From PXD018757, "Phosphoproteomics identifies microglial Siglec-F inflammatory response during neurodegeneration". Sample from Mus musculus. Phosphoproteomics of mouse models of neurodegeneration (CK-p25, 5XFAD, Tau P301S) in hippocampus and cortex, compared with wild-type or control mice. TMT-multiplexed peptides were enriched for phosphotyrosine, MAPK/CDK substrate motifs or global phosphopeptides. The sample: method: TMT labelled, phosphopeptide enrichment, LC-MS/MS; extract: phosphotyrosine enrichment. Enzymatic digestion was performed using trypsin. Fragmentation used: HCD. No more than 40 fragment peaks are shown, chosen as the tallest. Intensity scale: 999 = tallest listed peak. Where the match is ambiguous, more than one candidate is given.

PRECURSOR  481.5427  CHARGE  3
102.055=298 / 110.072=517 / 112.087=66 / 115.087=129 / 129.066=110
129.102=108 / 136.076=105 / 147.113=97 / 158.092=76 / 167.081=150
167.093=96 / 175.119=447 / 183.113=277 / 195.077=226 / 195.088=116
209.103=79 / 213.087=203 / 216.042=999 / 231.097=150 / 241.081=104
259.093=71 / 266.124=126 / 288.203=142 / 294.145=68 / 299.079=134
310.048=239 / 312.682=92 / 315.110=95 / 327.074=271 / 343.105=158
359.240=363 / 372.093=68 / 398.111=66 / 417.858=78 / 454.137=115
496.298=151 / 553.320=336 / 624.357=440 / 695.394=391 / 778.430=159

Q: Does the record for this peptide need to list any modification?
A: Yes (phosphorylation on Y4 and oxidation on M5).

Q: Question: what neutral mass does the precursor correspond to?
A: 1441.606 Da, i.e. (m/z − 1.00728) × 3.

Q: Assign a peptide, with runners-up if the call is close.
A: EEVY(+79.97)M(+15.99)AAGHALR
ID confidence: almost certain

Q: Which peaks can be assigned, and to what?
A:
* 102.06 = a1
* 110.07 = imm. H
* 112.09 = imm. R-NH3
* 129.07 = int(AG)
* 136.08 = imm. Y
* 158.09 = y1-NH3
* 167.09 = int(GH-CO)
* 175.12 = y1
* 195.09 = int(GH)
* 209.10 = int(HA)
* 216.04 = imm. Y(ph)
* 231.10 = a2
* 241.08 = b2-H2O
* 259.09 = b2
* 266.12 = int(AGH)
* 288.20 = y2
* 312.68 = y6++
* 315.11 = int(VY(+79.97)-CO)
* 343.11 = int(VY(+79.97))
* 359.24 = y3
* 496.30 = y4
* 553.32 = y5
* 624.36 = y6
* 695.39 = y7
* 778.43 = y8-CH4SO

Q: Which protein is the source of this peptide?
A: Protein phosphatase 1 regulatory subunit 29 (Elfn2, Q68FM6), residues 785 to 796.